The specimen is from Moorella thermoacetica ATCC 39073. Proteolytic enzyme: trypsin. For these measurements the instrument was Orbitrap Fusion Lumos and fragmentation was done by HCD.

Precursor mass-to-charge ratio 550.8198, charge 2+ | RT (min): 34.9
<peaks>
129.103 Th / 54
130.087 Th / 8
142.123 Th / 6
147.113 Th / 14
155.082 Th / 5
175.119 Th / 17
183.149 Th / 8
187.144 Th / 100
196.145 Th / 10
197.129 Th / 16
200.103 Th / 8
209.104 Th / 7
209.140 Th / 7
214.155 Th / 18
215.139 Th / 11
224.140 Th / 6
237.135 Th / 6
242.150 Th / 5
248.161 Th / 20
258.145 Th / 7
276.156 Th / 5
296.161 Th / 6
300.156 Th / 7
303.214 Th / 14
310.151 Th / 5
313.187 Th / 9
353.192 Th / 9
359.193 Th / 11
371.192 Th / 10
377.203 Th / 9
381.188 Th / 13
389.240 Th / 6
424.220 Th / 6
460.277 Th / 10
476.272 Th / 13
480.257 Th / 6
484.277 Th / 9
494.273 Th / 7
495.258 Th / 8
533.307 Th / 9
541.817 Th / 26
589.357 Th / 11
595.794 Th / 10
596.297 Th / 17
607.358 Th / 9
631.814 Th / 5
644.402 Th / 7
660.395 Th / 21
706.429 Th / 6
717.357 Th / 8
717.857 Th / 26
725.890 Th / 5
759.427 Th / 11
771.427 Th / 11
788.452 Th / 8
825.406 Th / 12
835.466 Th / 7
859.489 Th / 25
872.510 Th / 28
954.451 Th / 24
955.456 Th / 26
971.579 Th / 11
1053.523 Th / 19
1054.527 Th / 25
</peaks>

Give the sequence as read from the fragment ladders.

For precursor m/z 550.8198 and charge 2+: neutral mass 1099.625 Da.

y ladder, read from the C-terminal end, beginning with water plus a proton (19.018):
y1 147.113: +128.095 = K
y2 248.161: +101.048 = T
y3 377.203: +129.042 = E
y4 476.272: +99.069 = V
y5 589.357: +113.085 = L/I
y6 660.395: +71.038 = A
y7 788.452: +128.057 = Q
y8 859.489: +71.037 = A
Gap from the last y ion to MH+: 241.14 = a gap, perhaps L/I + Q

Beginning at a proton (1.007), read the b ions from the N-terminus:
b2 242.150: +241.143 = a gap, perhaps L/I + Q
b3 313.187: +71.037 = A

Sequence with mass gaps: <241.143>AQALVETK. Leu and Ile weigh the same, so both are written L.

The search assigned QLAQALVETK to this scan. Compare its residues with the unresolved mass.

The gap of 241.143 is QL, calculated 241.143.
Whole peptide: calculated 1099.624 Da, measured 1099.625.

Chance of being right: 0.99
Peak identities:
147.11  y1
248.16  y2
377.20  y3
476.27  y4
589.36  y5
660.40  y6
788.45  y7
859.49  y8
242.15  b2
313.19  b3
129.10  y1-H2O
130.09  y1-NH3
359.19  y3-H2O
771.43  y7-NH3
224.14  b2-H2O
296.16  b3-NH3
424.22  b4-NH3
494.27  b5-H2O
495.26  b5-NH3
607.36  b6-H2O
706.43  b7-H2O
835.47  b8-H2O
214.16  a2
541.82  precursor-H2O^2